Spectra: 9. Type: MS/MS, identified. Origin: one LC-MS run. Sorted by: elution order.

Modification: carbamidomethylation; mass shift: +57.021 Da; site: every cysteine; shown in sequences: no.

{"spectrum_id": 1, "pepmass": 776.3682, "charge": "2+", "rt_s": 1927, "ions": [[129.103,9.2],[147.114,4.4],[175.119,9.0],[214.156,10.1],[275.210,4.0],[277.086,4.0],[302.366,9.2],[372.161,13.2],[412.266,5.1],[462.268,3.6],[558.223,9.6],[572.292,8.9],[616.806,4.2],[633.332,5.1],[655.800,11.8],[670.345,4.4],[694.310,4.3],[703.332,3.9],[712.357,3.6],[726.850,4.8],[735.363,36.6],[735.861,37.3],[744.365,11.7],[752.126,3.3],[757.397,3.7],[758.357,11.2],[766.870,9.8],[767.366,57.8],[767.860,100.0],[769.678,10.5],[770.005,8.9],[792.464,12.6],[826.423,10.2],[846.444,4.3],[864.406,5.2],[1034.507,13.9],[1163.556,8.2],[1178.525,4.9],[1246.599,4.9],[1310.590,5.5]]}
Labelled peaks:
- 767.860: prec-NH3^2
- 767.366: prec-H2O^2
- 735.363: y5
- 1034.507: y8
- 372.161: b3-NH3
- 655.800: y10^2
- 214.156: a2
- 558.223: b5-NH3
- 129.103: y1-H2O
- 572.292: y4
- 1163.556: y9
- 1310.590: y10
- 864.406: y6
- 412.266: y3
- 1246.599: y10-CH4SO
- 147.114: y1
- 694.310: b11-H2O^2
- 275.210: y2
- 277.086: internal M[Oxidation]E
- 703.332: y11-H2O^2
Call: QLM[Oxidation]EGLEYCHKK
Match confidence: very high, 99%
Alternative assignments: none close
Error: -0.2 ppm
Organism: Homo sapiens

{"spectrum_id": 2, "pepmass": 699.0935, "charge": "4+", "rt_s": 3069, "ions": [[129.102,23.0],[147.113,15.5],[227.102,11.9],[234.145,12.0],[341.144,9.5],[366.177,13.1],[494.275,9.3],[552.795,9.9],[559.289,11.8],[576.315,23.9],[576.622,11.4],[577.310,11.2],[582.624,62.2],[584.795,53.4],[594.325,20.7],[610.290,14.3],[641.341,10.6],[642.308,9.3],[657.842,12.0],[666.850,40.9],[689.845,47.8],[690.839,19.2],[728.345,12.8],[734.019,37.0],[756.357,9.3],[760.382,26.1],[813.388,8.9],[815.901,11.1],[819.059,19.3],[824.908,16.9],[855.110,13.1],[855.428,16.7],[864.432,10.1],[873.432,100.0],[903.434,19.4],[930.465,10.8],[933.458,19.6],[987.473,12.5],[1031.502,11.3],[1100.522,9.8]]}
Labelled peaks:
- 873.432: y15^2
- 582.624: y15^3
- 734.019: y19^3
- 760.382: y13^2
- 576.315: b6-H2O
- 129.102: y1-H2O
- 594.325: b6
- 819.059: y22^3
- 824.908: y14^2
- 147.113: y1
- 987.473: y17^2
- 234.145: y2
- 227.102: internal PE
- 815.901: y14-H2O^2
- 864.432: y15-H2O^2
- 1100.522: y19^2
- 341.144: internal PEN
Call: QPLPSAPENNPEEELASKQKNEESK
Match confidence: high, 90%
Alternative assignments: none close
Error: -0.6 ppm
Organism: Homo sapiens

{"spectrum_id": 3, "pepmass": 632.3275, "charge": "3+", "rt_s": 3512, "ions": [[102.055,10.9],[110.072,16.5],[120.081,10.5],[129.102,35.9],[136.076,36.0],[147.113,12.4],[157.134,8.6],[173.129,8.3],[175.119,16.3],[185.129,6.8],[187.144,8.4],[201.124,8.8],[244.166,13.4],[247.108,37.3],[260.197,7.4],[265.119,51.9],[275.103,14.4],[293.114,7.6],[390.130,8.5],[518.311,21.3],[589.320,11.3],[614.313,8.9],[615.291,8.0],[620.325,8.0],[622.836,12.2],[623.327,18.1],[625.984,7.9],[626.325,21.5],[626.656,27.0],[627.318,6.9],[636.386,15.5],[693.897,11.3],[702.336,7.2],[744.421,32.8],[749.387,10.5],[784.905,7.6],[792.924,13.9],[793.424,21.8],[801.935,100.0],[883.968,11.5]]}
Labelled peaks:
- 801.935: y14^2
- 265.119: a2
- 136.076: Y immonium
- 129.102: y1-H2O
- 744.421: y13^2
- 626.656: prec-NH3^3
- 793.424: y14-NH3^2
- 626.325: prec-H2O^3
- 636.386: y11^2
- 275.103: b2-H2O
- 792.924: y14-H2O^2
- 244.166: y2
- 147.113: y1
- 693.897: y12^2
- 102.055: a1
- 120.081: F immonium
- 390.130: b3-H2O
- 293.114: b2
Call: [Acetyl]-SYDTDQGRVFVKVNPK
Match confidence: high, 90%
Alternative assignments: none close
Error: +1.2 ppm
Organism: Homo sapiens

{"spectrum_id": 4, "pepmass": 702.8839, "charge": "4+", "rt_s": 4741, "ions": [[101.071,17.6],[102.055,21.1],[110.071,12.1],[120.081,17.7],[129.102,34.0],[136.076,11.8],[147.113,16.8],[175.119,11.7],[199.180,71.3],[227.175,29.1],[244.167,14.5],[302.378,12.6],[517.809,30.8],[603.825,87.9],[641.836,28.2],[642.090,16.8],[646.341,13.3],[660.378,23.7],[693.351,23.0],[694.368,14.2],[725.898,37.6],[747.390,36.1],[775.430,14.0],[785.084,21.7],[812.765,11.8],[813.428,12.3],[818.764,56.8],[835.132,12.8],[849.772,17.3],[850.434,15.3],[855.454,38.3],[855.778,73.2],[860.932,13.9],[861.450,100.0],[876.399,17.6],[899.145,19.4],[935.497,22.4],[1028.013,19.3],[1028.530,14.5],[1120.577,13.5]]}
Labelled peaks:
- 861.450: y16^2
- 603.825: y11^2
- 199.180: a2
- 818.764: y23^3
- 725.898: y13^2
- 747.390: y21^3
- 129.102: y1-H2O
- 517.809: y9^2
- 227.175: b2
- 660.378: y12^2
- 785.084: y22^3
- 102.055: E immonium
- 899.145: y25^3
- 1028.013: y19^2
- 120.081: F immonium
- 101.071: Q immonium
- 147.113: y1
- 775.430: y14^2
- 1120.577: y21^2
- 646.341: y24^4
- 136.076: Y immonium
Call: LLQTIGKGEFGDVMLGDYRGNKVAVK
Match confidence: very high, 99%
Alternative assignments: none close
Error: +2.2 ppm
Organism: Homo sapiens

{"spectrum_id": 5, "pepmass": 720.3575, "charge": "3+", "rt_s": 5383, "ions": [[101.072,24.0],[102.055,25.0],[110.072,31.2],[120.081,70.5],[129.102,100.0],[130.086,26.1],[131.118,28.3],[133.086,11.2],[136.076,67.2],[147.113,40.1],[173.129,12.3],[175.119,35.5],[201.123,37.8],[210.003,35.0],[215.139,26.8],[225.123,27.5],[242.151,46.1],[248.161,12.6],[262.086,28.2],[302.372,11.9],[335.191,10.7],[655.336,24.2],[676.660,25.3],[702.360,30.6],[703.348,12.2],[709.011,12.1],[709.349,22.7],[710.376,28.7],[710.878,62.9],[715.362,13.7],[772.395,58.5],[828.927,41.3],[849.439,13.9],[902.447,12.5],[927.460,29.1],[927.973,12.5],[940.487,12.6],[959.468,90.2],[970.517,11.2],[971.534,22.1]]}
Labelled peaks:
- 129.102: y1-H2O
- 959.468: y16^2
- 120.081: F immonium
- 136.076: Y immonium
- 772.395: y13^2
- 242.151: b2
- 828.927: y14^2
- 147.113: y1
- 201.123: internal LS
- 262.086: internal NM[Oxidation]
- 225.123: b2-NH3
- 130.086: y1-NH3
- 102.055: E immonium
- 101.072: Q immonium
- 709.349: b12-H2O^2
- 248.161: y2
- 902.447: y15^2
- 173.129: internal LS-CO
- 335.191: y3
Call: IQNM[Oxidation]LGNYEEVKEFLSTK
Match confidence: high, 90%
Alternative assignments: none close
Error: -5.1 ppm
Organism: Homo sapiens

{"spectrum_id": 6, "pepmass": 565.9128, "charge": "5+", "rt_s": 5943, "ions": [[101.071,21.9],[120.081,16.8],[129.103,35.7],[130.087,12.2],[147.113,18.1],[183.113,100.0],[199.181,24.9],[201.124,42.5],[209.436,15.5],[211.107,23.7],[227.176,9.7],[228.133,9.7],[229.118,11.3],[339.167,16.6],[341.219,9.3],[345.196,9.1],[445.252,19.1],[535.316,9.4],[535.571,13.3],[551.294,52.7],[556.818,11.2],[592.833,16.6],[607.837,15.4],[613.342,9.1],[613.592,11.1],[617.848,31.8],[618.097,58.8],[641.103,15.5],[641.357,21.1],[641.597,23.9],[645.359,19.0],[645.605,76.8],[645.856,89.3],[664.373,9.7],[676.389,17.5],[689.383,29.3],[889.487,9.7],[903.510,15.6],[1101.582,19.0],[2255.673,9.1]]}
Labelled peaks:
- 551.294: y10^2
- 201.124: a2
- 129.103: y1-H2O
- 689.383: y6
- 211.107: b2-H2O
- 101.071: Q immonium
- 445.252: y8^2
- 1101.582: y10
- 147.113: y1
- 339.167: b3-H2O
- 607.837: y11^2
- 130.087: y1-NH3
- 229.118: b2
- 664.373: y12^2
- 889.487: y8
- 345.196: y6^2
Call: EVQTNDLKEVVNKLIPDSIGKDIEK via the M+1 peak
Match confidence: high, 90%
Alternative assignments: none close
Organism: Homo sapiens

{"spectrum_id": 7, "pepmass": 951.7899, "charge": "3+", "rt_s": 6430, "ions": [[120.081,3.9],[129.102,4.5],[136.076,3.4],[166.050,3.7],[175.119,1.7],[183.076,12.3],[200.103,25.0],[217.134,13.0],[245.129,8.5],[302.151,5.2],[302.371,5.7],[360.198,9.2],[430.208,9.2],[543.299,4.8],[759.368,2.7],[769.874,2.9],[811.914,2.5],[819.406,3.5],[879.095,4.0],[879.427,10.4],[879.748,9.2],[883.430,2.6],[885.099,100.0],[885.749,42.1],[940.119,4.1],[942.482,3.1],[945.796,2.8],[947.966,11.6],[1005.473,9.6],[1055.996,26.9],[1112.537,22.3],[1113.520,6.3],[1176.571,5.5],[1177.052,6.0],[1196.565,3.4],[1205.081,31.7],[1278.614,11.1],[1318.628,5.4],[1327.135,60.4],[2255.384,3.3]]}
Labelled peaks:
- 885.099: y23^3
- 1327.135: y23^2
- 1205.081: y21^2
- 1055.996: y18^2
- 200.103: b2
- 1112.537: y19^2
- 217.134: internal PF-CO
- 183.076: b2-NH3
- 947.966: y16^2
- 1278.614: y22^2
- 1005.473: y17^2
- 360.198: y3
- 430.208: internal QPFG
- 245.129: internal PF
- 1176.571: y20^2
- 1318.628: y23-NH3^2
- 302.151: internal PFG
- 120.081: F immonium
- 819.406: y14^2
- 1196.565: y21-NH3^2
- 769.874: y13^2
- 945.796: prec-NH3^3
- 883.430: y15^2
- 175.119: y1
Call: AQPFGQLTDEQVIENAGEFFRDQGR via the M+1 peak
Match confidence: high, 90%
Alternative assignments: none close
Organism: Homo sapiens

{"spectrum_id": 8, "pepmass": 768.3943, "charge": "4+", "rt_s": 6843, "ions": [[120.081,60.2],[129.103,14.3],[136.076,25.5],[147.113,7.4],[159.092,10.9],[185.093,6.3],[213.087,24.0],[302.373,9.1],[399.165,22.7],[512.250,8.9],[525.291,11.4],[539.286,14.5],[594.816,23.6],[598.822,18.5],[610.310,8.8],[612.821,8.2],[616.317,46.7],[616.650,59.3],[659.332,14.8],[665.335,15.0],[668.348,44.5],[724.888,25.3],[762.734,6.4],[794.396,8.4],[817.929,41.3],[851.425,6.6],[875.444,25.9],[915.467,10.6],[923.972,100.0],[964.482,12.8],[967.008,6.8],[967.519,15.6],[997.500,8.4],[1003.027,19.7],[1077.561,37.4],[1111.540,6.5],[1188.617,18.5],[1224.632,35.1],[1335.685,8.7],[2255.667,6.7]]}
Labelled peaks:
- 923.972: y15^2
- 120.081: F immonium
- 616.650: y15^3 isotope
- 616.317: y15^3
- 668.348: y11^2
- 817.929: y13^2
- 1077.561: b9
- 1224.632: b10
- 875.444: y14^2
- 136.076: Y immonium
- 724.888: y12^2
- 213.087: internal PD
- 594.816: y10^2
- 399.165: internal PDW
- 1188.617: y10
- 665.335: y16^3
- 659.332: y11-H2O^2
- 539.286: b9^2
- 129.103: y1-H2O
- 964.482: b8
- 159.092: W immonium
- 915.467: y15-NH3^2
- 512.250: internal PDWI
- 1335.685: y11
- 997.500: y16^2
- 612.821: b10^2
- 147.113: y1
- 185.093: internal PS
Call: YPGIKFEELFPDWIFPSESERDKIK
Match confidence: high, 90%
Alternative assignments: none close
Error: -0.2 ppm
Organism: Homo sapiens

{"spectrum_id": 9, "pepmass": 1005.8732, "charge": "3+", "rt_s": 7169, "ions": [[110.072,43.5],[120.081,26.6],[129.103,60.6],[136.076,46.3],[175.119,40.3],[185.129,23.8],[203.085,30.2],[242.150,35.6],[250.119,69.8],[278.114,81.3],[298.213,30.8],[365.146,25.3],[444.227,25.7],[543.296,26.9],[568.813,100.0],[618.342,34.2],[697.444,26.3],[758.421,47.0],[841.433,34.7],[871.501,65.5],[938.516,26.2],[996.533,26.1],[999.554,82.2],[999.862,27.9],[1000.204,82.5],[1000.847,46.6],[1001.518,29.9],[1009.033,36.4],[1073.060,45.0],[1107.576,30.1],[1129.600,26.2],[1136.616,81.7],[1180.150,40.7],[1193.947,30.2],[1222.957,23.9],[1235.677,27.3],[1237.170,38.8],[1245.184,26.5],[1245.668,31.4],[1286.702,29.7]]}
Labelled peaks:
- 568.813: y10^2
- 1000.204: prec-NH3^3
- 999.554: y9
- 1136.616: y10
- 871.501: y8
- 758.421: y7
- 1073.060: b19^2
- 110.072: H immonium
- 1180.150: y21^2
- 175.119: y1
- 1237.170: y22^2
- 1009.033: b18^2
- 242.150: internal LQ
- 841.433: b15^2
- 618.342: y11^2
- 203.085: b2
- 1286.702: y23^2
- 999.862: prec-H2O^3
- 1235.677: y11
- 543.296: b5
- 938.516: y25^3
- 1129.600: b20^2
- 444.227: b4
- 185.129: internal IA
Call: AMLQVNPEERLSIAEVVHQLQEIAAAR
Match confidence: high, 90%
Alternative assignments: none close
Error: +0.2 ppm
Organism: Homo sapiens

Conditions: In terms of species, the sample is from Homo sapiens. Experimental condition: material: cultured breast cancer cells. Proteolysis: trypsin. How were the ions fragmented? By HCD.